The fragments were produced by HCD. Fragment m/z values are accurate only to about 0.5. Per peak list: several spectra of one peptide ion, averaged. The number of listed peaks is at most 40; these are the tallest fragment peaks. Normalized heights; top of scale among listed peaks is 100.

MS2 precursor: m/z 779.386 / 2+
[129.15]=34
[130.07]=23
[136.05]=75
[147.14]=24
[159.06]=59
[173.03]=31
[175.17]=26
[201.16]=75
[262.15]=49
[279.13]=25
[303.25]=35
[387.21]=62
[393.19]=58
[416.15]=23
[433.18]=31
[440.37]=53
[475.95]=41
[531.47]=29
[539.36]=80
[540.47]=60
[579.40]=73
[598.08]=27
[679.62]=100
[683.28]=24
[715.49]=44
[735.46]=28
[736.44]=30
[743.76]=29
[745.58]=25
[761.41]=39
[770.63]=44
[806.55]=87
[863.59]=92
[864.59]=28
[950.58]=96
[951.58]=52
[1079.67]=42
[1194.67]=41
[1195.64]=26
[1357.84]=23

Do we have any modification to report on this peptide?
The answer is no.

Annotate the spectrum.
y1 +K: 147.14
y2 +R: 303.25
y3 +H: 440.37
y4 +V: 539.36
y7 +PGI: 806.55
y8 +G: 863.59
y9 +S: 950.58
y9^2: 475.95
y10 +E: 1079.67
y11 +D: 1194.67
y11^2: 598.08
y12 +Y: 1357.84
y12^2: 679.62
y13^2 +E: 743.76
b2 +AE: 201.16
y1-H2O: 129.15
y10-H2O^2: 531.47
a2: 173.03
p-H2O^2: 770.63
imm. Y: 136.05
y8 M+1: 864.59
y9 M+1: 951.58
y11 M+1: 1195.64

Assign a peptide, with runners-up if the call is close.
AEYDESGPGIVHRK 0.99

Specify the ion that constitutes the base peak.
m/z 679.62 = y12^2; the last 12 residues (YDESGPGIVHRK), charge 2+.